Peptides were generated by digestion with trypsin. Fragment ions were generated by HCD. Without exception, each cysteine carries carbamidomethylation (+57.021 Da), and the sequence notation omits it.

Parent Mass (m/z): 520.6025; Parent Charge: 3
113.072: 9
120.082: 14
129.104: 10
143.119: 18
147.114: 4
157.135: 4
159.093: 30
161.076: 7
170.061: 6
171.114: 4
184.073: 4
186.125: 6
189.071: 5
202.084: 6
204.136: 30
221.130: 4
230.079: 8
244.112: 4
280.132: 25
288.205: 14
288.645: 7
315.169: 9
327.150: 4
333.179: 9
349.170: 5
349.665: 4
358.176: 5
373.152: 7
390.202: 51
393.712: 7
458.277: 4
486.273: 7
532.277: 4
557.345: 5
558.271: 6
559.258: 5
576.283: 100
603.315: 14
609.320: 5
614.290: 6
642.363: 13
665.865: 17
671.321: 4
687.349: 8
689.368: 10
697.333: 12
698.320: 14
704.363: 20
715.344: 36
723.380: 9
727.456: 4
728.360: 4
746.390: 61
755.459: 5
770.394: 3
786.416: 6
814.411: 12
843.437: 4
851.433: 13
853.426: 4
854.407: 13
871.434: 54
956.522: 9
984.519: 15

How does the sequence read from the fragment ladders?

The precursor sits at m/z 520.6025 with charge 3+, so the neutral mass is 1558.786 Da.

y series, reading in from the C-terminus, initial value water plus a proton (19.018):
y1 147.114: +128.096 = K
y2 204.136: +57.022 = G
y3 333.179: +129.043 = E
y4 390.202: +57.023 = G
y5 576.283: +186.081 = W
y6 689.368: +113.085 = L/I
y7 746.390: +57.022 = G
End of the y ladder to MH+: 813.40 = residues left unassigned

The b ladder begins at 1.007 (a proton) and is read from the N-terminus:
b2 230.079: +229.072 = perhaps D + N (order unknown)
b ion 614.290: +384.211 = residues left unassigned
b ion 715.344: +101.054 = T
b ion 814.411: +99.067 = V
b ion 871.434: +57.023 = G
b ion 984.519: +113.085 = L/I

Reading, N- to C-terminus: [gap 229.072][gap 384.211]TVGLWGEGK (unresolved stretches are given as masses). Mass does not tell L from I, so L stands for either.

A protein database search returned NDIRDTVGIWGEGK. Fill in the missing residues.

The gap of 229.072 is ND, calculated 229.070.
The gap of 384.211 is IRD, calculated 384.212.
Peptide mass: 1558.774 Da (calculated).

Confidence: 0.99
Matched peaks:
- 147.114: y1
- 204.136: y2
- 333.179: y3
- 390.202: y4
- 576.283: y5
- 288.645: y5^2+
- 689.368: y6
- 746.390: y7
- 609.320: y11^2+
- 665.865: y12^2+
- 723.380: y13^2+
- 230.079: b2
- 614.290: b5
- 715.344: b6
- 358.176: b6^2+
- 814.411: b7
- 871.434: b8
- 984.519: b9
- 129.104: y1-H2O
- 186.125: y2-H2O
- 558.271: y5-H2O
- 559.258: y5-NH3
- 280.132: y5-NH3^2+
- 697.333: b6-H2O
- 698.320: b6-NH3
- 349.170: b6-H2O^2+
- 349.665: b6-NH3^2+
- 853.426: b8-H2O
- 854.407: b8-NH3
- 202.084: a2
- 315.169: a3
- 687.349: a6
- 786.416: a7
- 843.437: a8
- 956.522: a9
- 143.119: int(GI-CO)
- 171.114: int(GI)
- 244.112: int(WG)
- 373.152: int(WGE)
- 486.273: int(IRDT)
- 159.093: imm(W)